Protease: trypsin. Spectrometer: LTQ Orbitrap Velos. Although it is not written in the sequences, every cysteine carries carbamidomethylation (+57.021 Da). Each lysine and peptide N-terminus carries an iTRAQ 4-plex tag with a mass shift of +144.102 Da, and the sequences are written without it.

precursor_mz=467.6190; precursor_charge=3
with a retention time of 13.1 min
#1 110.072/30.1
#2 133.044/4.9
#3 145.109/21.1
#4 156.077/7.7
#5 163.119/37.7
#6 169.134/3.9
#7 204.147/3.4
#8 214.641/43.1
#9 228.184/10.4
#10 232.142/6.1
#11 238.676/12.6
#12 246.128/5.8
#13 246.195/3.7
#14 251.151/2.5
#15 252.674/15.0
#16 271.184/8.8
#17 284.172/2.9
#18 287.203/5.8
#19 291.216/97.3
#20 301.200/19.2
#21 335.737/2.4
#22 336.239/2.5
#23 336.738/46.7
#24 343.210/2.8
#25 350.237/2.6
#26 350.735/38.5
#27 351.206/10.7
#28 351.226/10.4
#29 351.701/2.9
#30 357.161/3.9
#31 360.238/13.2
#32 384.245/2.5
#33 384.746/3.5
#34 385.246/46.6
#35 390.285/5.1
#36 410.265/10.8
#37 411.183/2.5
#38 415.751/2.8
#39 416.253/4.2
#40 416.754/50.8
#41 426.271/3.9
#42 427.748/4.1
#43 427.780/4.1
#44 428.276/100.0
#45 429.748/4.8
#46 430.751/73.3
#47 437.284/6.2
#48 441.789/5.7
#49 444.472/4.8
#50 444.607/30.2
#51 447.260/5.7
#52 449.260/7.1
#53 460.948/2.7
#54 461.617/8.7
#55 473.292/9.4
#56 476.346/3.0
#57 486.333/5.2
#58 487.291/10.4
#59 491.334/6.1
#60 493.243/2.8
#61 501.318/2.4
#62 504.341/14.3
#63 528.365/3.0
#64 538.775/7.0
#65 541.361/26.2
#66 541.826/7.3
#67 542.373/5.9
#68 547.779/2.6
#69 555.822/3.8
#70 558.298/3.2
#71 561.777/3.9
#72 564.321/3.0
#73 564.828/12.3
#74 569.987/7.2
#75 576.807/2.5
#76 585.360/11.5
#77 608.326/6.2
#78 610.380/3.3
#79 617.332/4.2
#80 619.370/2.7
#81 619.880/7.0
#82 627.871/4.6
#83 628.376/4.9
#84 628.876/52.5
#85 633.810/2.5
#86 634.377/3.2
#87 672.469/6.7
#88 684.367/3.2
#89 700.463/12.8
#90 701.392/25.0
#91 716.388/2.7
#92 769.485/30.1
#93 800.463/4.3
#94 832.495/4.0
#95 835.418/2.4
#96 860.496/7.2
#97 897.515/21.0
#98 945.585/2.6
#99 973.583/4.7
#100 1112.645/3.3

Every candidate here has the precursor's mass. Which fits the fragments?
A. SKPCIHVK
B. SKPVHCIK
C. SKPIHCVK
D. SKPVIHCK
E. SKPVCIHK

SKPVCIHK, listed as E. Number of matched b and y ions: 11 for A, 14 for B, 12 for C, 13 for D and 21 for E.

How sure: 99%
What each peak is:
ion	m/z
immonium H	110.072
immonium C(cam)	133.044
cleaved tag	145.109
a1+	204.147
y2++	214.641
b1+	232.142
internal IH	251.151
b2++	252.674
y3++	271.184
y1+	291.216
b3++	301.200
b4++	350.735
internal PVC	357.161
y2-H2O+	410.265
internal CIH	411.183
y2+	428.276
b5++	430.751
y6++	449.260
parent-H2O+++	461.617
a2+	476.346
b2-H2O+	486.333
b6++	487.291
b2+	504.341
y3+	541.361
b7++	555.822
y7++	585.360
a4+	672.469
y4-NH3+	684.367
b4+	700.463
y4+	701.392
y5+	800.463
a5+	832.495
b5+	860.496
y6+	897.515
a6+	945.585
b6+	973.583